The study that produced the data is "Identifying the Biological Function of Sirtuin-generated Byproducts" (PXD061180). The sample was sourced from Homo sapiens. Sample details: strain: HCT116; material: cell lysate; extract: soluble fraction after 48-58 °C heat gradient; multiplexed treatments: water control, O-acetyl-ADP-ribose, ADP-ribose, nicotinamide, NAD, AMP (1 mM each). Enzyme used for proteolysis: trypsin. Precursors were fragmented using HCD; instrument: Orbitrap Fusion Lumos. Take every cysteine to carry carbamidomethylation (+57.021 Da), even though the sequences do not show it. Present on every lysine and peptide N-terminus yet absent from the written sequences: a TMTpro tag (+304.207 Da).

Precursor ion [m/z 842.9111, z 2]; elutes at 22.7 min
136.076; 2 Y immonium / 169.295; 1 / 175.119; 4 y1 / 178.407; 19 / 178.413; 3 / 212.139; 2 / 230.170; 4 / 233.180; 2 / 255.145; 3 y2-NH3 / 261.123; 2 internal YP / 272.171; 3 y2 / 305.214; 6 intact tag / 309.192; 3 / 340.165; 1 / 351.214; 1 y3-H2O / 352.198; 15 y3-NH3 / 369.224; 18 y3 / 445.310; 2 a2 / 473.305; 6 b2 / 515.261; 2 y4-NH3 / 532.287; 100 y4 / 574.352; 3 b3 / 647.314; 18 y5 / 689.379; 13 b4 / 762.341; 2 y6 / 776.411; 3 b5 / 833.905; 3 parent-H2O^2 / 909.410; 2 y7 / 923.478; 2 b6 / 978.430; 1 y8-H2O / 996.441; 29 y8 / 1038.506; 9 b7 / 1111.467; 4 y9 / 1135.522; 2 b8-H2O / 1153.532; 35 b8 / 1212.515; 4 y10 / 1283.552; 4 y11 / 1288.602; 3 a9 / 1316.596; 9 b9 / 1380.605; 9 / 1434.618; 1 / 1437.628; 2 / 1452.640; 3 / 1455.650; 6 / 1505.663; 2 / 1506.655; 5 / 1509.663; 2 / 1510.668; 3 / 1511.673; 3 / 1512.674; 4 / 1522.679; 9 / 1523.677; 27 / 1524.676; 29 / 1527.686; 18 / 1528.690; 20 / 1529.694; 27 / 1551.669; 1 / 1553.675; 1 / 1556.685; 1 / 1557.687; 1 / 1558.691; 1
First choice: PATDSFDDYPPR
Confidence: very high
Modified residues: only the fixed ones
Error: +0.7 ppm
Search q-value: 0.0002
From protein: Eukaryotic translation initiation factor 4B (EIF4B, P23588)
Protein positions: 203-214
Neutral mass: 1683.808 Da